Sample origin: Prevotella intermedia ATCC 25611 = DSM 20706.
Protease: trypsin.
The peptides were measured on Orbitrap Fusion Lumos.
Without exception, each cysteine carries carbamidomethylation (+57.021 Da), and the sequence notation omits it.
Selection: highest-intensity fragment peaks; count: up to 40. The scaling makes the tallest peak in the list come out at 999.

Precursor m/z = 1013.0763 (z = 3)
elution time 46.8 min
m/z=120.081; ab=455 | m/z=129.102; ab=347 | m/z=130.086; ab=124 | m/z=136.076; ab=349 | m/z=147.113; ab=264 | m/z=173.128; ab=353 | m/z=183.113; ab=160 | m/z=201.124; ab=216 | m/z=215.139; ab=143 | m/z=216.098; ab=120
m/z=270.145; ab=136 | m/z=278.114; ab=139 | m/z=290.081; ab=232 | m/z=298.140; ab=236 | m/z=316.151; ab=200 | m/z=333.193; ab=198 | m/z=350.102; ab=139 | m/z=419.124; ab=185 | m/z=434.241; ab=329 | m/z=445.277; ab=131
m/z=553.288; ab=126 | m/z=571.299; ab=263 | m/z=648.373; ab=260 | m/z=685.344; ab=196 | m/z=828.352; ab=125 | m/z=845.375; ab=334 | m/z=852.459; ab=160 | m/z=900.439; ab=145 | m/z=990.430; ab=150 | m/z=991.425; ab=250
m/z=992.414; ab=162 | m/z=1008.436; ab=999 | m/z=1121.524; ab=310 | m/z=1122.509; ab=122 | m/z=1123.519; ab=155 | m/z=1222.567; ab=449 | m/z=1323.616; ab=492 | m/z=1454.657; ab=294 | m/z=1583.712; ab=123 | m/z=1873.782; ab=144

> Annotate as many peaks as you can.
ion	m/z
y1	147.113
y2	333.193
y3	434.241
y4	571.299
y5	685.344
y6	845.375
y7	1008.436
y8	1121.524
y9	1222.567
y10	1323.616
y11	1454.657
y12	1583.712
b2	201.124
b3	316.151
y1-H2O	129.102
y1-NH3	130.086
y4-H2O	553.288
y6-NH3	828.352
y7-H2O	990.430
b2-H2O	183.113
b3-H2O	298.140
a2	173.128
internal TI	215.139
internal CE	290.081
internal DM(ox)S	350.102
internal CEE	419.124
imm(F)	120.081
imm(Y)	136.076

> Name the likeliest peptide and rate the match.
VTDM(ox)SSM(ox)FSFCEEMTTIYCNHTWK [very high]

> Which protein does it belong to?
BspA family leucine-rich repeat surface protein (CUB97_00950, A0A2M8M6Z6), residues 571 to 594 (not unique: other genes encoding it, 7).

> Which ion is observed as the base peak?
m/z 1008.436 corresponds to y7, i.e. the last 7 residues (YCNHTWK), charge 1+.